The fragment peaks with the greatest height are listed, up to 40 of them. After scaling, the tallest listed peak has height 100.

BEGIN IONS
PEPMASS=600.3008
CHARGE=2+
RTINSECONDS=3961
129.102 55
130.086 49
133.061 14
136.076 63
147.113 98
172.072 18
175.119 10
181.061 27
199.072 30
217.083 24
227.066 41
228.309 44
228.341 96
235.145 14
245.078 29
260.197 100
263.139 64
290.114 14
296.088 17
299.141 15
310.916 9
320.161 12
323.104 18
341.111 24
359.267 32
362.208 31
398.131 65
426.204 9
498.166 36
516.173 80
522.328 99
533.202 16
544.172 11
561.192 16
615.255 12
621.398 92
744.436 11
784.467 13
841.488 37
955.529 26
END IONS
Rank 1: EDNGYVYVLK
Match confidence: very strong
Modifications: none | Elemental formula: C55H82N12O18 | Calculated mass: 1198.5870 Da | Mass error: +0.0 ppm | Matched intensity: 69% | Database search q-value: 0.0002 | Order not fixed by the main ion series: E1-D2
Annotation: 147.113 = y(1)+, 260.197 = y(2)+, 359.267 = y(3)+, 522.328 = y(4)+, 621.398 = y(5)+, 784.467 = y(6)+, 841.488 = y(7)+, 955.529 = y(8)+, 245.078 = b(2)+, 129.102 = y(1)-H2O+, 130.086 = y(1)-NH3+, 227.066 = b(2)-H2O+, 341.111 = b(3)-H2O+, 398.131 = b(4)-H2O+, 561.192 = b(5)-H2O+, 217.083 = a(2)+, 172.072 = internal NG, 235.145 = internal YV-CO, 263.139 = internal YV, 320.161 = internal GYV, 362.208 = internal VYV, 426.204 = internal YVY, 136.076 = imm. Y

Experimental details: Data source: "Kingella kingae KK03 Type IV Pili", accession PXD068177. The analysed material came from Kingella kingae PYKK081. Recorded for this sample: strain: KK03; genotype: wild type; material: purified type IV pili; medium: chocolate agar. The peptides result from digestion with trypsin. The mass spectrometer was Orbitrap Exploris 480.